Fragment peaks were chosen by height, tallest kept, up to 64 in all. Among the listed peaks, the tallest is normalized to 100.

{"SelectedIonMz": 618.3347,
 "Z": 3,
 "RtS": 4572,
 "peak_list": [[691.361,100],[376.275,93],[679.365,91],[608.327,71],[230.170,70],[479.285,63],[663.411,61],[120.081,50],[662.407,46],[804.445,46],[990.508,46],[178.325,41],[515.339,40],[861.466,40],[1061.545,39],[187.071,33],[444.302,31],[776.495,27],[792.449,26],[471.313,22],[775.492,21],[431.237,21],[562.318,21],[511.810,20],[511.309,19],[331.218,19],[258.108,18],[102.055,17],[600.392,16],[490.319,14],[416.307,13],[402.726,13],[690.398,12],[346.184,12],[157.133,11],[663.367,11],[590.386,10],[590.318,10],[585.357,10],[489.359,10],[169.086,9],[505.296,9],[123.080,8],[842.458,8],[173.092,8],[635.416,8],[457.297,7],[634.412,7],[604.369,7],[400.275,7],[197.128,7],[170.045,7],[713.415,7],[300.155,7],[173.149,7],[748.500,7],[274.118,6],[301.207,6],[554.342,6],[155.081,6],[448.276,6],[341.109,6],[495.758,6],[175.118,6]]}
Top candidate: [TMT6plex]-AFNELGEALAECK[TMT6plex]
Reliability: 99%
Formula: C76[13C]8H135N17[15N]2O25S
Calculated mass: 1851.9806 Da
Error: +0.9 ppm
Explained intensity: 58%
Neutral mass: 1851.982 Da
What each peak is:
102.055  immonium E
120.081  immonium F
187.071  internal GE
230.170  cleaved tag
258.108  internal GEA
300.155  internal ELG
301.207  b1+
376.275  y1+
448.276  b2+
479.285  y2+
562.318  b3+
590.318  y3-H2O+
608.327  y3+
663.367  a4+
679.365  y4+
691.361  b4+
792.449  y5+
804.445  b5+
861.466  b6+
990.508  b7+
1061.545  b8+

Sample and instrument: The sample originates from Mus musculus. Experimental condition: strain: C57BL/6J; material: quadriceps muscle; extract: TiO2 phosphopeptide enrichment (acetyl-lysine flow-through); sex: male; mixed groups: young, aged, aged + Corylin, pooled reference. The protease used was trypsin. What were the spectra measured on? Orbitrap Fusion Lumos.